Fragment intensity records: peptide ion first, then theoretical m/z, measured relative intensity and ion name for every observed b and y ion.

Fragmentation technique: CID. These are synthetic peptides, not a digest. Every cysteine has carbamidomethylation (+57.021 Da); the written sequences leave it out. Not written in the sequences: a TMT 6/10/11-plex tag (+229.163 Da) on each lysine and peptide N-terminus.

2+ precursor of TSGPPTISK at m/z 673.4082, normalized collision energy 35
331.218 / 35 b1
376.276 / 37 y1
387.750 / 6 y5++
418.250 / 42 b2
436.276 / 26 y6++
463.308 / 78 y2
464.787 / 14 y7++
475.271 / 71 b3
508.303 / 2 y8++
572.324 / 10 b4
576.392 / 31 y3
677.440 / 9 y4
770.425 / 26 b6
774.492 / 37 y5
871.545 / 100 y6
883.509 / 31 b7
928.567 / 65 y7
970.541 / 21 b8
1015.599 / 70 y8

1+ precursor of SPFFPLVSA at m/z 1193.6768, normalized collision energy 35
486.292 / 7 y5
561.323 / 17 b3
633.361 / 3 y6
708.392 / 80 b4
805.445 / 5 b5
877.482 / 20 y8
918.529 / 46 b6
1017.597 / 100 b7
1104.629 / 33 b8

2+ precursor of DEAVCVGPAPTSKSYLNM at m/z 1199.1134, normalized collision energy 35
627.281 / 1 y5
804.376 / 83 b5
877.444 / 6 y14++
885.977 / 12 b13++
903.444 / 57 b6
929.493 / 12 b14++
960.466 / 42 b7
962.497 / 1 y16++
984.539 / 8 y6
1011.024 / 30 b15++
1057.519 / 5 b8
1067.566 / 32 b16++
1071.571 / 14 y7
1124.588 / 19 b17++
1128.556 / 33 b9
1172.618 / 1 y8
1225.608 / 2 b10
1269.671 / 75 y9
1326.656 / 6 b11
1340.708 / 7 y10
1413.688 / 2 b12
1437.761 / 49 y11
1494.782 / 100 y12
1593.851 / 22 y13
1753.881 / 30 y14
1770.946 / 1 b13
1852.950 / 7 y15
1923.987 / 6 y16

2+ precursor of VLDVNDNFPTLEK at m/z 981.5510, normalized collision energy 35
329.239 / 15 b1
376.276 / 21 y1
442.323 / 15 b2
505.318 / 16 y2
557.350 / 100 b3
618.402 / 10 y3
656.418 / 19 b4
719.450 / 5 y4
770.461 / 16 b5
816.503 / 92 y5
817.435 / 17 y12++
885.488 / 98 b6
963.571 / 26 y6
999.531 / 24 b7
1077.614 / 87 y7
1146.599 / 57 b8
1192.641 / 15 y8
1243.652 / 2 b9
1306.684 / 32 y9
1344.700 / 5 b10
1405.752 / 58 y10
1457.784 / 8 b11
1520.779 / 20 y11
1586.826 / 20 b12
1633.864 / 22 y12

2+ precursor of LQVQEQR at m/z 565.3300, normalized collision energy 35
175.119 / 6 y1
303.178 / 70 y2
343.254 / 15 b1
432.220 / 2 y3
471.313 / 32 b2
560.279 / 2 y4
570.381 / 10 b3
659.347 / 10 y5
698.440 / 31 b4
787.406 / 21 y6
827.482 / 100 b5
955.541 / 20 b6

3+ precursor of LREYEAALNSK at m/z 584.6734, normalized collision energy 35
188.642 / 1 y1++
250.181 / 3 b2++
289.179 / 3 y3++
314.703 / 5 b3++
343.254 / 2 b1
345.721 / 2 y4++
376.276 / 30 y1
396.234 / 3 b4++
460.756 / 48 b5++
463.308 / 65 y2
496.274 / 45 b6++
499.355 / 1 b2
531.793 / 100 b7++
577.351 / 79 y3
588.335 / 8 b8++
645.356 / 75 b9++
688.872 / 25 b10++
690.435 / 27 y4
705.383 / 1 y10++
761.472 / 18 y5
791.461 / 6 b4
832.509 / 14 y6
920.504 / 5 b5
991.541 / 7 b6
1062.578 / 23 b7
1124.615 / 3 y8
1175.662 / 6 b8

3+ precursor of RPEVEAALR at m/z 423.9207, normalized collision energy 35
175.119 / 20 y1
193.639 / 5 b1++
242.166 / 2 b2++
288.203 / 5 y2
306.687 / 26 b3++
329.698 / 1 y6++
356.221 / 6 b4++
359.240 / 11 y3
386.271 / 4 b1
430.277 / 24 y4
442.745 / 4 y8++
456.261 / 21 b6++
483.324 / 1 b2
491.780 / 100 b7++
548.322 / 47 b8++
559.320 / 30 y5
658.388 / 14 y6
884.484 / 3 y8
911.515 / 2 b6
982.552 / 5 b7

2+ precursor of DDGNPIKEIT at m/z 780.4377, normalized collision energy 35
345.197 / 8 b1
460.224 / 26 b2
517.246 / 2 b3
599.845 / 19 b7++
631.289 / 17 b4
664.367 / 100 b8++
719.450 / 8 y4
720.909 / 51 b9++
728.341 / 3 b5
841.425 / 6 b6
929.587 / 17 y6
1043.630 / 2 y7
1100.651 / 23 y8
1215.678 / 5 y9

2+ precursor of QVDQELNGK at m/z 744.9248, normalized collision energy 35
330.716 / 6 y4++
358.229 / 23 b1
376.276 / 15 y1
433.297 / 72 y2
457.297 / 15 b2
516.780 / 13 y7++
547.340 / 12 y3
566.314 / 2 y8++
572.324 / 100 b3
660.424 / 14 y4
700.383 / 21 b4
789.467 / 8 y5
829.425 / 28 b5
917.525 / 43 y6
942.509 / 20 b6
1032.552 / 24 y7
1056.552 / 15 b7
1113.574 / 8 b8
1131.621 / 16 y8

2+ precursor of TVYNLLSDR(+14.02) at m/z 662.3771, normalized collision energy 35
189.135 / 10 y1
304.162 / 3 y2
331.218 / 26 b1
391.194 / 6 y3
430.286 / 27 b2
504.278 / 11 y4
593.350 / 18 b3
617.362 / 12 y5
707.393 / 40 b4
731.405 / 17 y6
820.477 / 52 b5
894.468 / 46 y7
933.561 / 43 b6
993.536 / 37 y8
1020.593 / 14 b7
1135.620 / 100 b8

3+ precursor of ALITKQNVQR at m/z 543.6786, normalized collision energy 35
175.119 / 20 y1
301.207 / 21 b1
303.178 / 4 y2
322.677 / 2 y5++
402.246 / 6 y3
414.291 / 21 b2
493.344 / 42 b5++
501.306 / 8 y6++
516.289 / 12 y4
527.375 / 29 b3
551.830 / 12 y7++
557.373 / 42 b6++
608.372 / 17 y8++
614.395 / 93 b7++
628.423 / 8 b4
644.347 / 7 y5
663.929 / 100 b8++
664.914 / 61 y9++
727.958 / 80 b9++
985.681 / 1 b5
1102.653 / 1 y7
1215.737 / 1 y8